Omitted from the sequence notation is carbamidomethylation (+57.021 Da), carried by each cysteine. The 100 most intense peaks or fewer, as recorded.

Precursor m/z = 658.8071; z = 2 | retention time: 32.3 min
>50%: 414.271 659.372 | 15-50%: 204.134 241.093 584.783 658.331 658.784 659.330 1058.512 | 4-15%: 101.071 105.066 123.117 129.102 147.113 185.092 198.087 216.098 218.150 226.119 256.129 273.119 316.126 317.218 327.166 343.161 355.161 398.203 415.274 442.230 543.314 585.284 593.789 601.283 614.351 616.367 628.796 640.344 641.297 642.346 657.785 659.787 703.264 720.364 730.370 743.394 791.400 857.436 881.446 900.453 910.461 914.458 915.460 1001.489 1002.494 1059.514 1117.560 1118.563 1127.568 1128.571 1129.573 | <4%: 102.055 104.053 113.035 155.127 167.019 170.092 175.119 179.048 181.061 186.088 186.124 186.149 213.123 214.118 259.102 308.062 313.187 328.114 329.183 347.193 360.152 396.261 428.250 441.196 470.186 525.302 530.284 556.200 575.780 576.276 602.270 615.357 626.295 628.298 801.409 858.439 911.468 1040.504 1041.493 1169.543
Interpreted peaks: 147.113: y1, 204.134: y2, 317.218: y3, 414.271: y4, 543.314: y5, 614.351: y6, 743.394: y7, 857.436: y8, 914.458: y9, 1001.489: y10, 1058.512: y11, 593.789: y12++, 259.102: b2, 316.126: b3, 703.264: b7, 129.102: y1-H2O, 186.124: y2-H2O, 396.261: y4-H2O, 525.302: y5-H2O, 1040.504: y11-H2O, 1041.493: y11-NH3, 1169.543: y12-NH3, 584.783: y12-H2O++, 241.093: b2-H2O, 186.088: internal QG, 273.119: internal QGS, 101.071: Imm-Q, 102.055: Imm-E, 415.274: y4 isotope, 585.284: y12-H2O++ isotope, 615.357: y6 isotope, 858.439: y8 isotope, 915.460: y9 isotope, 1002.494: y10 isotope, 1059.514: y11 isotope
Ranking: {"[Carbamyl]-SQGSGNEAEPLGK": "secure, 99%"}
Modified residues: carbamylation on the N-terminus
Monoisotopic mass: 1315.6004 Da
Error: -0.6 ppm
Intensity explained: 39%
Bond coverage: 12 of 12
Organism: Homo sapiens

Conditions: Source organism: Homo sapiens. Sample details: material: cells; strain: 143B.TK- and its rho0 derivative (mixed); method: SILAC labelling, Q Exactive; silac mix: rho0 cells versus parental 143B.TK- cells. Enzyme used for proteolysis: trypsin. The method of fragmentation was HCD.